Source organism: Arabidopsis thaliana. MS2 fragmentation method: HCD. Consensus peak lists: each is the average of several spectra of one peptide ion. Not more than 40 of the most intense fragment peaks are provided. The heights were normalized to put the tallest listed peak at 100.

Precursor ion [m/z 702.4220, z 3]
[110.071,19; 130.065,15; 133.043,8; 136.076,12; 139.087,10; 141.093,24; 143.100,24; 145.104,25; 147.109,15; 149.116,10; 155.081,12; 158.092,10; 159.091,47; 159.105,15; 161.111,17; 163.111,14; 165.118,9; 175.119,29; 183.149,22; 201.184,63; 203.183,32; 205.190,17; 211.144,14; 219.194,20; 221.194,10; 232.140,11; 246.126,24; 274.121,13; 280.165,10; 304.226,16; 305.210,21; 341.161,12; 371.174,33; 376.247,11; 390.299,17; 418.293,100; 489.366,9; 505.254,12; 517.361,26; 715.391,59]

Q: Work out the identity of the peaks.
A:
- 175.12: y1
- 232.14: y2
- 505.25: y4
- 715.39: y6
- 418.29: b1
- 517.36: b2
- 158.09: y1-NH3
- 390.30: a1
- 489.37: a2
- 341.16: int(PGW)
- 371.17: int(PIC(cam))
- 133.04: C(cam) immonium
- 159.09: W immonium
- 305.21: whole tag

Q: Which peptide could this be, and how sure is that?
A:
#1 (itraq8)-LVPGWTK(itraq8)PIC(cam)IGR (confident)

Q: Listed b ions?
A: b1 and b2.

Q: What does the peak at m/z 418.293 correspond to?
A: That peak, m/z 418.293, is b1: the first residue (L), charge 1+.

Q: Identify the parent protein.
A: Cytosolic isocitrate dehydrogenase [NADP] (CICDH, Q9SRZ6), residues 122 to 134 (not unique: other genes encoding it, 1).

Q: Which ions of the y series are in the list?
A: y1, y2, y4 and y6.